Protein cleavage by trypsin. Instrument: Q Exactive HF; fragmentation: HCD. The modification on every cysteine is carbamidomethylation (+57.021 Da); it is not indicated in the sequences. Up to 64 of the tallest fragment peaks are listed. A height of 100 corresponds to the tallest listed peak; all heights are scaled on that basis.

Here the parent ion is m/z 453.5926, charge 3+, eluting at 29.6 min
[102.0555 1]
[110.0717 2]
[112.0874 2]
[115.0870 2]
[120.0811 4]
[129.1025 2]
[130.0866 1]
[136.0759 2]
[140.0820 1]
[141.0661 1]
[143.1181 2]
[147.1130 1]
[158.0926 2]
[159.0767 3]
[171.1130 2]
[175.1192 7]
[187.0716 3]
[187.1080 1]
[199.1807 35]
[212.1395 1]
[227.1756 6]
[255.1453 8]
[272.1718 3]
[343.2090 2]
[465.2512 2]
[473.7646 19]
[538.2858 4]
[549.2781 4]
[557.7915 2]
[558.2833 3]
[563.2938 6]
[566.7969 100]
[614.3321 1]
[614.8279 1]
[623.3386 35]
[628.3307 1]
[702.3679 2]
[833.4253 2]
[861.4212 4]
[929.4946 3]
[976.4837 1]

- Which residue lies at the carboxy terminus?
  Arginine, i.e. R.

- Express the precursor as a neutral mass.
  1357.756 Da [(m/z − 1.00728) × 3].

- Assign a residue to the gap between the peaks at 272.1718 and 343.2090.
  The residue mass of alanine (A) is 71.0371, which matches the gap of 71.0372.

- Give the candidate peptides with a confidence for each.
  LLGEGGLRGYAPR, probability 0.99

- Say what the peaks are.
  175.1192: y1, 272.1718: y2, 343.2090: y3, 563.2938: y5, 473.7646: y9++, 538.2858: y10++, 566.7969: y11++, 623.3386: y12++, 227.1756: b2, 158.0926: y1-NH3, 255.1453: y2-NH3, 702.3679: y6-NH3, 929.4946: y9-NH3, 465.2512: y9-NH3++, 557.7915: y11-H2O++, 558.2833: y11-NH3++, 614.3321: y12-H2O++, 614.8279: y12-NH3++, 199.1807: a2, 143.1181: LG-CO internal, 159.0767: GE-CO internal, 171.1130: LG internal, 187.0716: GE internal, 102.0555: immonium E, 112.0874: immonium R-NH3, 136.0759: immonium Y

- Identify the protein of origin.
  Heat shock protein 26 (HSP26, P15992, Saccharomyces cerevisiae), residues 24 to 36.

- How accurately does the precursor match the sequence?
  A theoretical m/z of 453.5895 puts the error at +6.9 ppm.